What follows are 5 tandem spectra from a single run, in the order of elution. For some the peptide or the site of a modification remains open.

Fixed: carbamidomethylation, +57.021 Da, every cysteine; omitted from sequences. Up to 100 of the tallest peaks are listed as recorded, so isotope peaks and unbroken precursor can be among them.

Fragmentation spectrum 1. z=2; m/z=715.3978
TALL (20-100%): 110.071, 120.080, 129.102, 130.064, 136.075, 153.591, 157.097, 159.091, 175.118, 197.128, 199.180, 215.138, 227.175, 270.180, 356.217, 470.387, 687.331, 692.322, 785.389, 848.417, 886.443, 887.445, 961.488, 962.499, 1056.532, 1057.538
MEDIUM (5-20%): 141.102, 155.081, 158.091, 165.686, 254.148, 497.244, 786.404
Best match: none found

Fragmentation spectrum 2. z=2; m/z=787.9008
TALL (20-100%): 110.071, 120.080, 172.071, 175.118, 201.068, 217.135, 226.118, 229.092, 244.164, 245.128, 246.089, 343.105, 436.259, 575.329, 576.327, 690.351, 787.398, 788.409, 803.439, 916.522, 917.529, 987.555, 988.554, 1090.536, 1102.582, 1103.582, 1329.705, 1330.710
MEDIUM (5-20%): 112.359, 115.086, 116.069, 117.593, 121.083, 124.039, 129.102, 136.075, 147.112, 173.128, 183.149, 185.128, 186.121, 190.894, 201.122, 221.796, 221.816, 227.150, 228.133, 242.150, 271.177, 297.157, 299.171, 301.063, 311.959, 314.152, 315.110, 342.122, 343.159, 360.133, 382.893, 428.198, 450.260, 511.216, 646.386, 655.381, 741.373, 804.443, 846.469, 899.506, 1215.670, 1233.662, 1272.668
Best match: unknown

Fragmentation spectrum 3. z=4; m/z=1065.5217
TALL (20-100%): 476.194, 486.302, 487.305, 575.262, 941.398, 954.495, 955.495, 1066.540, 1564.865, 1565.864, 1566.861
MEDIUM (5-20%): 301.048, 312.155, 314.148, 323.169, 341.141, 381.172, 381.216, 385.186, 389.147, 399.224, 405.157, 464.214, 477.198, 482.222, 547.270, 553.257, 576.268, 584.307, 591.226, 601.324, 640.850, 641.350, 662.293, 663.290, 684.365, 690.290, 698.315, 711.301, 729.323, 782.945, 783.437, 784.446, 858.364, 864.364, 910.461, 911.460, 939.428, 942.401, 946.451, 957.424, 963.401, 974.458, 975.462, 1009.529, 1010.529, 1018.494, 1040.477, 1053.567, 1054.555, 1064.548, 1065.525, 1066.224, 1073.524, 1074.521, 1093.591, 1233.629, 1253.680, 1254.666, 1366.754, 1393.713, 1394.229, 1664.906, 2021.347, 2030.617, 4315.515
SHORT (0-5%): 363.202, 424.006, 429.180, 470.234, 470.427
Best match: no peptide assigned

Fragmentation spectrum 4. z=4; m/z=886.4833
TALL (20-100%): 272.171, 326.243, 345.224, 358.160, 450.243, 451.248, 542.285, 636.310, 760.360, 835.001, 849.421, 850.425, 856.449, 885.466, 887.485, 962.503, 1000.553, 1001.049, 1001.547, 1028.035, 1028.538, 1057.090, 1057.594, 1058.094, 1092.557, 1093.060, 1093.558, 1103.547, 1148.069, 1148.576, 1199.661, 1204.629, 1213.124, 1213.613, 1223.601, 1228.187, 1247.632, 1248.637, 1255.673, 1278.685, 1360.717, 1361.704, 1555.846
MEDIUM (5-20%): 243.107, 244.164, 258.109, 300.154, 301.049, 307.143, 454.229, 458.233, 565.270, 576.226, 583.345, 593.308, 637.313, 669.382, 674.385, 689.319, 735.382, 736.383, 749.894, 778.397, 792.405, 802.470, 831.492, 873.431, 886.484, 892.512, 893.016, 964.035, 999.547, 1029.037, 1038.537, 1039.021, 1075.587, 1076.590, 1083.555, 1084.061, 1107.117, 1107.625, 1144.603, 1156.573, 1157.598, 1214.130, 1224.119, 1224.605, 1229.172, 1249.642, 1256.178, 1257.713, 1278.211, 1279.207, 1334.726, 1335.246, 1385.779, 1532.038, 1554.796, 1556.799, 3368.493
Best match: unknown

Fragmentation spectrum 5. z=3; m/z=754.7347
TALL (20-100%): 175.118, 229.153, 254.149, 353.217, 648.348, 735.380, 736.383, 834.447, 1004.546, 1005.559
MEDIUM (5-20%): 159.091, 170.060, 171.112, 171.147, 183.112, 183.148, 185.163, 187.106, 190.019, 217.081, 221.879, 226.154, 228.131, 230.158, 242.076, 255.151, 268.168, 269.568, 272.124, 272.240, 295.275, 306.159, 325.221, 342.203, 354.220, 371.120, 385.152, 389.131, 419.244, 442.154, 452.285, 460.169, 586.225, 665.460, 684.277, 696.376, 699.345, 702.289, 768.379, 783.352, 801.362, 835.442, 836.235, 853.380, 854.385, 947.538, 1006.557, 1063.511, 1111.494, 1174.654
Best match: none found

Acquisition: The sample analysed here came from Nitrospira moscoviensis. Sample details: run type: fraction series; strain: M-1; genome: NZ_CP011801.1; material: cells; medium: NOB mineral salts medium with nitrite; setting: membrane bioreactor, steady state; extract: soluble protein fraction, high pH reversed-phase fractionated; fraction: high pH fraction 7. The proteins had been digested by trypsin. The instrument was Q Exactive.